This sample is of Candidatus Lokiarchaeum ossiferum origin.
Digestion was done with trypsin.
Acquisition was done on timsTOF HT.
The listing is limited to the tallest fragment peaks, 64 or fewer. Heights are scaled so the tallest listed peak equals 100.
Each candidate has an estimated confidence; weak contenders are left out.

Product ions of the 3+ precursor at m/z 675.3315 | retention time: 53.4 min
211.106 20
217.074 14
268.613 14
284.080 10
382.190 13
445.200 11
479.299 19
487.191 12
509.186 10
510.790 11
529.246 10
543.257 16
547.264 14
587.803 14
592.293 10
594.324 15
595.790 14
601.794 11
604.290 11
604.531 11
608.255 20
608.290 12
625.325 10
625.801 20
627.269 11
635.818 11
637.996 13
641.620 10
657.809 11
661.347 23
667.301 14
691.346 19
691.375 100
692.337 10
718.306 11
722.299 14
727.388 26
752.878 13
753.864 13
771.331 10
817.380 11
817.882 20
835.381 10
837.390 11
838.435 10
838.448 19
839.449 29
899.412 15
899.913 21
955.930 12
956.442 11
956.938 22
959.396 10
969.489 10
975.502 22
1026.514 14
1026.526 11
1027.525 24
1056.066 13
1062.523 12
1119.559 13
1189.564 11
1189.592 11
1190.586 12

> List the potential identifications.
1. INYETDVYGMFPDFGKK [90%]

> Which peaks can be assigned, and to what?
y4 (479.299), y5 (594.324), y6 (691.375), y7 (838.448), y8 (969.489), y9 (1026.514), y10 (1189.564), y14++ (817.380), y16++ (955.930), b7 (835.381), y11-H2O++ (635.818), b2-NH3 (211.106), b6-H2O (718.306), YETD internal (509.186), y14++ iso1 (817.882)

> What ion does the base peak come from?
m/z 691.375 = y6; the last 6 residues (PDFGKK), charge 1+.

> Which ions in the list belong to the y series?
y4, y5, y6, y7, y8, y9, y10, y14 and y16.